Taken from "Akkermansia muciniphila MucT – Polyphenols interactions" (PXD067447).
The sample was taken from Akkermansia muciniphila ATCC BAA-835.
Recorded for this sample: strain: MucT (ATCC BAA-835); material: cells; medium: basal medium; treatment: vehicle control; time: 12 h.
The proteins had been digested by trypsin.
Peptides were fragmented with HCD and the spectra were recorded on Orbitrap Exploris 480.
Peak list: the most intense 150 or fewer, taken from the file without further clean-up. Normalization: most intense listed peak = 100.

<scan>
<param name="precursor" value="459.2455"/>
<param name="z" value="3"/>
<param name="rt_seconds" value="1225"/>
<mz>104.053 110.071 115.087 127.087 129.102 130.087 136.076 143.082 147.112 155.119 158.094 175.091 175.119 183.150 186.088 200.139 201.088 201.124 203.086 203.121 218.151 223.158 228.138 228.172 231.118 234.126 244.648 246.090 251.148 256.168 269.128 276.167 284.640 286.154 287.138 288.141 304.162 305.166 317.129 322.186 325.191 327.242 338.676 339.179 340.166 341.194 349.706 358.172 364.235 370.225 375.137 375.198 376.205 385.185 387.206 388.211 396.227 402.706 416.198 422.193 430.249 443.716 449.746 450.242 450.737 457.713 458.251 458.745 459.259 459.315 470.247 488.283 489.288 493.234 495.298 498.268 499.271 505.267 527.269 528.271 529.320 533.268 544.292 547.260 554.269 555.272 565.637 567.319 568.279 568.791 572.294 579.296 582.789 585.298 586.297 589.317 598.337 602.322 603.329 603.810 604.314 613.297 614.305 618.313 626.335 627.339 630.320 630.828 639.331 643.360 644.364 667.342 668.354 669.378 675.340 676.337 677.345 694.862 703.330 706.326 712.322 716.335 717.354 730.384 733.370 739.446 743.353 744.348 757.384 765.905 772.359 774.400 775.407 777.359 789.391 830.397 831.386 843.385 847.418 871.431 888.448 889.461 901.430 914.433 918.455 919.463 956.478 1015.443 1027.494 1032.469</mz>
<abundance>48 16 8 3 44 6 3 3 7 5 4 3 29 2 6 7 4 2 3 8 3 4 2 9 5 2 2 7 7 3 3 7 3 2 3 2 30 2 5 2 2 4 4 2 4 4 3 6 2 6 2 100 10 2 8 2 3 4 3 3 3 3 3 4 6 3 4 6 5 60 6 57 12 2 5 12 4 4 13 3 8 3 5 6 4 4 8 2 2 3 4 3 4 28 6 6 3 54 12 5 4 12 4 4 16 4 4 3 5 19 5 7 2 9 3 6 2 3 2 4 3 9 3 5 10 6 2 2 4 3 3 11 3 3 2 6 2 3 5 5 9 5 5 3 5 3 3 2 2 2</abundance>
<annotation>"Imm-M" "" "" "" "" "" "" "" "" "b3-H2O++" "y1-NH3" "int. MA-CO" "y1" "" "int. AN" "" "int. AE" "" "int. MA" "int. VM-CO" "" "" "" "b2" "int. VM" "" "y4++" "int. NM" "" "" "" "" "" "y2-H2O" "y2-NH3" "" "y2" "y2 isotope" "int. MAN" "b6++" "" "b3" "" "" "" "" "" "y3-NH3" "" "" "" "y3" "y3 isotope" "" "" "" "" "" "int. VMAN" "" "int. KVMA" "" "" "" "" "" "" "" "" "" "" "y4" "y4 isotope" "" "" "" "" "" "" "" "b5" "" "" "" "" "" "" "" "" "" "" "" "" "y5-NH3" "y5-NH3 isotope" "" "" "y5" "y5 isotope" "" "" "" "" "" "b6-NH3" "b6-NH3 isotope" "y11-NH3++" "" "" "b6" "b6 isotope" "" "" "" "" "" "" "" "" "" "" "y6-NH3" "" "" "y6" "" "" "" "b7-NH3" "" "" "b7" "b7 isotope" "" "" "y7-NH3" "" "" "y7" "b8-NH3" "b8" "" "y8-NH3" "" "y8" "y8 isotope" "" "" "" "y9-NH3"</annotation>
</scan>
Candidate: VKVMANMNIAER - 0.95
PTMs: none; Theoretical neutral mass: 1374.7112 Da; Precursor mass error: +2.5 ppm; Intensity explained: 54%; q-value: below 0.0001; Protein match: Type II secretion system protein E (Amuc_1585, B2ULL8); Position in protein: 228-239; Order not fixed by the main ion series: V1-K2